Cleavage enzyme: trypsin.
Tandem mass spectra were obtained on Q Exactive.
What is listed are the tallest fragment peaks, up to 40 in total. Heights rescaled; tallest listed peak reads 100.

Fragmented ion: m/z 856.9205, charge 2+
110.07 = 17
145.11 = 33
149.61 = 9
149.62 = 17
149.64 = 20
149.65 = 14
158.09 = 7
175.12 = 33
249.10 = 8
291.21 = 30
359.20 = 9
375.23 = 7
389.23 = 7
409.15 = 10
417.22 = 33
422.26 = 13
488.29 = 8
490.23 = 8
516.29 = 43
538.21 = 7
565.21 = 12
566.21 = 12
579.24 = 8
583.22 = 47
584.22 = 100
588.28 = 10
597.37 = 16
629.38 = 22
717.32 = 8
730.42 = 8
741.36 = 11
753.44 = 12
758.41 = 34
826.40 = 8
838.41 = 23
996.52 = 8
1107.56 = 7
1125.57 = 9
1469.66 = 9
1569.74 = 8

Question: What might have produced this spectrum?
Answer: [iTRAQ4plex]-VDNDENEHQLSLR
Probability correct: 0.99
Other possibilities: -

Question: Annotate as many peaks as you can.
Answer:
| m/z | ion |
|---|---|
| 175.12 | y(1) |
| 145.11 | intact tag |
| 110.07 | Imm-H |
| 753.44 | y(6) |
| 588.28 | b(4) |
| 1469.66 | y(12) |
| 359.20 | b(2) |
| 1125.57 | y(9) |
| 996.52 | y(8) |
| 717.32 | b(5) |
| 375.23 | y(3) |
| 158.09 | y(1)-NH3 |
| 1107.56 | y(9)-H2O |